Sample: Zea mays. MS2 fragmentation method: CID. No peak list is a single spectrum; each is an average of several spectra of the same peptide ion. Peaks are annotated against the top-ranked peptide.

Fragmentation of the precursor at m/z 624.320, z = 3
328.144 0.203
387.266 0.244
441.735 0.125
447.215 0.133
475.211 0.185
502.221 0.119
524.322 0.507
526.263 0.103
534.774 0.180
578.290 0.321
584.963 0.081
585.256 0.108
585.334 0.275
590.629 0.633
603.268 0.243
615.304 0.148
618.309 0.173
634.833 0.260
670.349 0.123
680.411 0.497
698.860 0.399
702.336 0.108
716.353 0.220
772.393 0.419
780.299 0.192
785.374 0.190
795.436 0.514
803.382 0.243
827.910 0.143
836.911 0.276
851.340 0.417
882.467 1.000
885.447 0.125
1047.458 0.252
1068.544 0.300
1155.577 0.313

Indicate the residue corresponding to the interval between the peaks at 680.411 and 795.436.
The difference is 115.025, which corresponds to aspartate (D), residue mass 115.027.

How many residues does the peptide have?
The peptide has 17 residues.

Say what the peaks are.
y3 +IVR (387.266); y4 +H (524.322); y6 +GV (680.411); y7 +D (795.436); y8 +S (882.467); y8^2 (441.735); y9 +W (1068.544); y9^2 (534.774); y10 +S (1155.577); y10^2 (578.290); y11^2 +L (634.833); y12^2 +A (670.349); y13^2 +G (698.860); y14^2 +F (772.393); y15^2 +E (836.911); y16^2 +P (885.447); y16^3 (590.629); b3 +TPE (328.144); b4 +F (475.211); b6 +GA (603.268); b7 +L (716.353); b8 +S (803.382); y9-NH3^2 (526.263); y15-H2O^2 (827.910); b6-H2O (585.256); b8-H2O (785.374); a4 (447.215); precursor-H2O^3 (618.309); internal-PEFGA (502.221); internal-PEFGAL (615.304)

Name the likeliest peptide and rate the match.
TPEFGALSWSDGVHIVR
Certainty: very high, 99%